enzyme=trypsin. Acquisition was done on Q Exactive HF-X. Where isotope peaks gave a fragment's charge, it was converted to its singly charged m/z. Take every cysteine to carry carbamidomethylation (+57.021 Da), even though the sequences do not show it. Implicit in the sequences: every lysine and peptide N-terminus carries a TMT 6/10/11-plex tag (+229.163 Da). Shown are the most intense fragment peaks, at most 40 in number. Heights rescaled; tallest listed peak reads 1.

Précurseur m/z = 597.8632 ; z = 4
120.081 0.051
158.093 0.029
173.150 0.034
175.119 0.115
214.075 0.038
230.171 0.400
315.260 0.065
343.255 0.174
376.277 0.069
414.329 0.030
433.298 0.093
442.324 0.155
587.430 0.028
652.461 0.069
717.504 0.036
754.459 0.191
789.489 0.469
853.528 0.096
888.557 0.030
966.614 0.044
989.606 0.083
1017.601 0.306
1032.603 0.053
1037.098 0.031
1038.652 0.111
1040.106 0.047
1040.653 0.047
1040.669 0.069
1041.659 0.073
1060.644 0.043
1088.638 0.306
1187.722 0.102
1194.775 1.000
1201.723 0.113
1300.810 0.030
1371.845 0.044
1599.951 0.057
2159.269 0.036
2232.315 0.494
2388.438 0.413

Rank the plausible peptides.
KSDVEAIFSKYGK
Probability correct: 0.99

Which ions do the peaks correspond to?
immonium F = 120.081 | cleaved tag = 230.171 | y(1) = 376.277 | y(2) = 433.298 | b(1) = 587.430 | b(3) = 789.489 | b(4) = 888.557 | a(5) = 989.606 | b(5) = 1017.601 | y(5) = 1040.653 | a(6) = 1060.644 | b(6) = 1088.638 | y(6) = 1187.722 | b(7) = 1201.723 | y(7) = 1300.810 | y(8) = 1371.845 | y(10) = 1599.951 | prec = 2388.438